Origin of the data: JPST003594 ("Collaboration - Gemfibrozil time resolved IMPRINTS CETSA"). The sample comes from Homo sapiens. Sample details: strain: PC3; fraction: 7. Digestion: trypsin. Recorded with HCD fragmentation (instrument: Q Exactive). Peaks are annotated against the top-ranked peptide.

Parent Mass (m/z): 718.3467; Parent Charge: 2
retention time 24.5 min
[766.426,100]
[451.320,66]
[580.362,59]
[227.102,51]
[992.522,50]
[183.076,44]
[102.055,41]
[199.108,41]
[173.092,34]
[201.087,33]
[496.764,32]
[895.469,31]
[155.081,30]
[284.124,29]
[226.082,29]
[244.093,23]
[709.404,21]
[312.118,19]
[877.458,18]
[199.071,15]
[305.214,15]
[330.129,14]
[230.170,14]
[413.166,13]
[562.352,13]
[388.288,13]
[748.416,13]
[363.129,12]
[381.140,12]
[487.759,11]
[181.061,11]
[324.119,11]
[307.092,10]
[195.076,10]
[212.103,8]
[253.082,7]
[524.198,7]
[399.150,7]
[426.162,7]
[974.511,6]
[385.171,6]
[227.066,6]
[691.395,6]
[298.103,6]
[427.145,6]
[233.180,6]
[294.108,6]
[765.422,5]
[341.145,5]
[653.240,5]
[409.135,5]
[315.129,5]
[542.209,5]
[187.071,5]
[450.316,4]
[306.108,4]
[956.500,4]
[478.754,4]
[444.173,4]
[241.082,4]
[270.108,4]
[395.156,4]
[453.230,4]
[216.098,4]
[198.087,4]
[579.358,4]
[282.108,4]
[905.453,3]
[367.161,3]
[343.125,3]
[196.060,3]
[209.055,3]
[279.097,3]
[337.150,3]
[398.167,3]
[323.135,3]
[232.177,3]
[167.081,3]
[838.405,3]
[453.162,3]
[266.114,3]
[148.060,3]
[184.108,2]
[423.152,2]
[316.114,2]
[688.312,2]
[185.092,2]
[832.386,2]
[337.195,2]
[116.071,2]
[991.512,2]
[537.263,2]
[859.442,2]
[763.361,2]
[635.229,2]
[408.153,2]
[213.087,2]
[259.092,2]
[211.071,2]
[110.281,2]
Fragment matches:
y1 +K[+304.2071]: 451.320
y2 +E: 580.362
y3 +E: 709.404
y4 +G: 766.426
y5 +E: 895.469
y6 +P: 992.522
y6²⁺: 496.764
b2 +EA: 201.087
b3 +E: 330.129
b4 +N: 444.173
y2-H2O: 562.352
y3-H2O: 691.395
y4-H2O: 748.416
y5-H2O: 877.458
y6-H2O: 974.511
y6-H2O²⁺: 487.759
b2-H2O: 183.076
b3-H2O: 312.118
b4-H2O: 426.162
b4-NH3: 427.145
b5-NH3: 524.198
b6-NH3: 653.240
a1: 102.055
a2: 173.092
internal NP-CO: 184.108
internal EG: 187.071
internal PE-CO: 199.108
internal NP: 212.103
internal EN-CO: 216.098
internal EN-H2O: 226.082
internal PE: 227.102
internal EE-H2O: 241.082
internal EN: 244.093
internal EE: 259.092
internal PEG-H2O: 266.114
internal PEG: 284.124
internal EGE-H2O: 298.103
internal AEN: 315.129
internal EGE: 316.114
internal ENP-H2O: 323.135
internal ENP: 341.145
internal NPEG: 398.167
internal PEGE: 413.166
internal PEGEE: 542.209
cleaved tag: 305.214
Potential peptides:
* EAENPEGEEK[+304.2071], 0.99
Modified residues: a TMTpro tag on K10
Chemical formula: C53[13C]7H95N13[15N]2O25
Precursor error: -0.7 ppm
Explained intensity: 75%
From protein: Hepatoma-derived growth factor (HDGF, P51858)
Protein's organism: Homo sapiens
Observed mass: 1434.679 Da